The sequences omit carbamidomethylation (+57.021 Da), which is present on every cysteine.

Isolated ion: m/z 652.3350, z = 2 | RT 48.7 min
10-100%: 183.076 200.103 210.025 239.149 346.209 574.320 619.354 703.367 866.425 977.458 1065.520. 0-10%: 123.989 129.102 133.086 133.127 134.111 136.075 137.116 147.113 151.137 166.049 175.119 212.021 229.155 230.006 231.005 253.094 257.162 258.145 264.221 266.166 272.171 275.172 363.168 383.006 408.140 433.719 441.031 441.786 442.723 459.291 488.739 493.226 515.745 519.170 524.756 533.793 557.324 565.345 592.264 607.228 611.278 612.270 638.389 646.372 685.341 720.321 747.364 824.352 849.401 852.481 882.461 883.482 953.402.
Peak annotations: nothing assigned
Candidate sequences: not identified
Precursor neutral mass: 1302.655 Da

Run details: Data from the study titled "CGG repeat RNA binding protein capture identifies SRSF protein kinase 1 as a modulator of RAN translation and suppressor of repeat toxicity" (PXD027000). The specimen is from Homo sapiens. Conditions of this sample: strain: HEK293T; material: cells; extract: FLAG pull-down of PP7-tagged RNA. Proteins were digested with trypsin. Peptides were fragmented with HCD and the spectra were recorded on Orbitrap Fusion.